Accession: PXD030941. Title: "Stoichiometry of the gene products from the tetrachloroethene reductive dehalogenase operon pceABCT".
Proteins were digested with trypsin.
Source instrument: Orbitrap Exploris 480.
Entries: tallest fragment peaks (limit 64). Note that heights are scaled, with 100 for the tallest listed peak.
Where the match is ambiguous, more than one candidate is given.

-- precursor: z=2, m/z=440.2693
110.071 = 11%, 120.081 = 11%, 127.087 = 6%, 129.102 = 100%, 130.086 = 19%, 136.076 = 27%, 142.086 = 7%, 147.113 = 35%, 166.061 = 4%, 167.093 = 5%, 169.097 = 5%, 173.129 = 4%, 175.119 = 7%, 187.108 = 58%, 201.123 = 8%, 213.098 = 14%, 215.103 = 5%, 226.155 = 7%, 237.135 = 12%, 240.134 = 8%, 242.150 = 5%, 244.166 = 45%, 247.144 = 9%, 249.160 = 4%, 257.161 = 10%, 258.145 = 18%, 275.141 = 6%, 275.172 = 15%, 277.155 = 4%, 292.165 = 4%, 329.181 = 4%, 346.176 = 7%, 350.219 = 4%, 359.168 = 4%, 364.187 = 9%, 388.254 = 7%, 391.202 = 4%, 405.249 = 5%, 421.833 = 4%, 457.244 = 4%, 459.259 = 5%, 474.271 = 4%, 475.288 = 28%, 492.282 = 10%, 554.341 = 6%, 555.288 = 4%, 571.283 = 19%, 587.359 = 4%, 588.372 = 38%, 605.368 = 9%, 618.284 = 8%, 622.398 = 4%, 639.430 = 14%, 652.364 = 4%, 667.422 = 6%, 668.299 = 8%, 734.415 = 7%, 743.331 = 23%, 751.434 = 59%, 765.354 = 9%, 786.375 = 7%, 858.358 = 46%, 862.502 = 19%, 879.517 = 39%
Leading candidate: KYISIQK 0.99
Molecular formula: C41H70N10O11
Matched intensity: 47%
Cleavages seen: 6 of 6
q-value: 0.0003
Measured neutral mass: 878.524 Da
Residues whose order the peaks leave open: none
Peak identities:
110.071 = 11% unknown, 120.081 = 11% unknown, 127.087 = 6% unknown, 129.102 = 100% y1-H2O, 130.086 = 19% y1-NH3, 136.076 = 27% immonium Y, 142.086 = 7% unknown, 147.113 = 35% y1, 166.061 = 4% unknown, 167.093 = 5% unknown, 169.097 = 5% unknown, 173.129 = 4% unknown, 175.119 = 7% unknown, 187.108 = 58% unknown, 201.123 = 8% unknown, 213.098 = 14% unknown, 215.103 = 5% unknown, 226.155 = 7% unknown, 237.135 = 12% unknown, 240.134 = 8% unknown, 242.150 = 5% unknown, 244.166 = 45% unknown, 247.144 = 9% unknown, 249.160 = 4% unknown, 257.161 = 10% y2-H2O, 258.145 = 18% y2-NH3, 275.141 = 6% b2-NH3, 275.172 = 15% y2, 277.155 = 4% unknown, 292.165 = 4% b2, 329.181 = 4% int SIQ, 346.176 = 7% int YIS-H2O, 350.219 = 4% unknown, 359.168 = 4% unknown, 364.187 = 9% int YIS, 388.254 = 7% y3, 391.202 = 4% unknown, 405.249 = 5% b3, 421.833 = 4% unknown, 457.244 = 4% unknown, 459.259 = 5% unknown, 474.271 = 4% b4-H2O, 475.288 = 28% y4, 492.282 = 10% b4, 554.341 = 6% unknown, 555.288 = 4% unknown, 571.283 = 19% unknown, 587.359 = 4% b5-H2O, 588.372 = 38% y5, 605.368 = 9% b5, 618.284 = 8% unknown, 622.398 = 4% unknown, 639.430 = 14% unknown, 652.364 = 4% unknown, 667.422 = 6% unknown, 668.299 = 8% unknown, 734.415 = 7% y6-NH3, 743.331 = 23% unknown, 751.434 = 59% y6, 765.354 = 9% unknown, 786.375 = 7% unknown, 858.358 = 46% unknown, 862.502 = 19% unknown, 879.517 = 39% unknown